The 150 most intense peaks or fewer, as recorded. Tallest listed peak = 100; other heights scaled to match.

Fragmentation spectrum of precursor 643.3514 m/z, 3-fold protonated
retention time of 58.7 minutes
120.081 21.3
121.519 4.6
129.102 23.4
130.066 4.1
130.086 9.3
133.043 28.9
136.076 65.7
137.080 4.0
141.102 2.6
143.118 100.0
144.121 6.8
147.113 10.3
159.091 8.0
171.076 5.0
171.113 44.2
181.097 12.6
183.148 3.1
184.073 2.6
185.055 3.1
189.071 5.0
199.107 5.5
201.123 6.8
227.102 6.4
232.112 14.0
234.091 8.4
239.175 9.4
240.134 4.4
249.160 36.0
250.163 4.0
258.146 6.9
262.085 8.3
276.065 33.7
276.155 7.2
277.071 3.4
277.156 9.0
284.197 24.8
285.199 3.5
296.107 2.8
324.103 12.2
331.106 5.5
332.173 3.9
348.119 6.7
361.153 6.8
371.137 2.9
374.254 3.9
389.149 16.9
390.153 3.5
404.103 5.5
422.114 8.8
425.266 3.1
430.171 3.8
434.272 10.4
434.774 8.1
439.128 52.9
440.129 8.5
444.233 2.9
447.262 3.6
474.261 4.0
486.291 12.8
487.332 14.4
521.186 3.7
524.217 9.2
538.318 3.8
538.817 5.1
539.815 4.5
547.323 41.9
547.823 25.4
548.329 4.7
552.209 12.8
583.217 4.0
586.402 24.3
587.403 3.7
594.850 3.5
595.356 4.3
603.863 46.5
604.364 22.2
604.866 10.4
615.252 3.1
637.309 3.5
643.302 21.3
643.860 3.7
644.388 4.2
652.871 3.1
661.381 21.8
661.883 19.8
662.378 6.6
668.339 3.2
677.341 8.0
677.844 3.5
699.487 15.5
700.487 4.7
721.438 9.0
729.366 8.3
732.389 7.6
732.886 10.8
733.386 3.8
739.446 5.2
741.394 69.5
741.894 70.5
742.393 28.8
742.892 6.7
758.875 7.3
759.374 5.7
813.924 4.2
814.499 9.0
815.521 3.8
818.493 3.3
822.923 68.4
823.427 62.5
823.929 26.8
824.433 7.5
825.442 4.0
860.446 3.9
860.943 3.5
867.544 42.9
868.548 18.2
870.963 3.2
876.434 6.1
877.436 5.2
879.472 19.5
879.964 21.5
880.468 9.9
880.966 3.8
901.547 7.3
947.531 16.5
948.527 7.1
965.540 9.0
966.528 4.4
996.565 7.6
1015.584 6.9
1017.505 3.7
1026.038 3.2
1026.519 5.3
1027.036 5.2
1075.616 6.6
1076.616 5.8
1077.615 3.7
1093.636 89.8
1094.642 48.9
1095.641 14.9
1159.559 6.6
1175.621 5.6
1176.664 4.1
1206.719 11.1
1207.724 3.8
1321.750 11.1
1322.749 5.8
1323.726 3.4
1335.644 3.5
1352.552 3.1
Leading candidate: GLLYC[Carbamidomethyl]DLPEPRKPLEK
Confidence in the match: very high, 99%
Chemical formula: C87H142N22O25S
Mass error: +4.5 ppm
Explained intensity: 74%
From protein: Serotransferrin (TF, P02787)
Location: 152-167
Taxon: Homo sapiens
Residues whose order the peaks leave open: G1-L2, P8-E9, P10-K12, P13-L14
What each peak is: 147.11 is y1; 276.16 is y2; 486.29 is y4; 867.54 is y7; 434.27 is y7^2; 1093.64 is y9; 547.32 is y9^2; 1206.72 is y10; 603.86 is y10^2; 1321.75 is y11; 661.38 is y11^2; 741.39 is y12^2; 822.92 is y13^2; 879.47 is y14^2; 171.11 is b2; 284.20 is b3; 447.26 is b4; 129.10 is y1-H2O; 130.09 is y1-NH3; 258.15 is y2-H2O; 130.07 is y2-NH3^2; 425.27 is y7-H2O^2; 1075.62 is y9-H2O; 538.32 is y9-H2O^2; 595.36 is y10-NH3^2; 652.87 is y11-NH3^2; 732.39 is y12-H2O^2; 732.89 is y12-NH3^2; 813.92 is y13-H2O^2; 870.96 is y14-NH3^2; 143.12 is a2; 199.11 is int. PE-CO; 227.10 is int. PE; 249.16 is int. LY-CO; 276.07 is int. C[Carbamidomethyl]D; 277.16 is int. LY; 296.11 is int. YC[Carbamidomethyl]-CO; 324.10 is int. YC[Carbamidomethyl]; 389.15 is int. C[Carbamidomethyl]DL; 439.13 is int. YC[Carbamidomethyl]D; 552.21 is int. LYC[Carbamidomethyl]D; 721.44 is int. PRKPLE; 133.04 is immonium C(cam); 136.08 is immonium Y; 137.08 is immonium Y M+1; 144.12 is a2 M+1; 250.16 is int. LY-CO M+1; 277.07 is int. C[Carbamidomethyl]D M+1; 285.20 is b3 M+1; 390.15 is int. C[Carbamidomethyl]DL M+1; 434.77 is y7^2 M+1; 440.13 is int. YC[Carbamidomethyl]D M+1; 538.82 is y9-H2O^2 M+1; 547.82 is y9^2 M+1; 548.33 is y9^2 M+2; 604.36 is y10^2 M+1; 604.87 is y10^2 M+2; 661.88 is y11^2 M+1; 733.39 is y12-NH3^2 M+1; 741.89 is y12^2 M+1; 742.39 is y12^2 M+2; 742.89 is y12^2 M+3; 823.43 is y13^2 M+1; 823.93 is y13^2 M+2; 824.43 is y13^2 M+3; 868.55 is y7 M+1; 1076.62 is y9-H2O M+1; 1077.62 is y9-H2O M+2; 1094.64 is y9 M+1; 1095.64 is y9 M+2; 1207.72 is y10 M+1; 1322.75 is y11 M+1

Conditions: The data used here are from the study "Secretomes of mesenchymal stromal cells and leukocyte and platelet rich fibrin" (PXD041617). The sample originates from Homo sapiens. Sample conditions: material: L-PRF conditioned medium; extract: conditioned medium, 3 kDa ultrafiltration. enzyme=trypsin. MS/MS on LTQ Orbitrap Elite, fragmentation by HCD.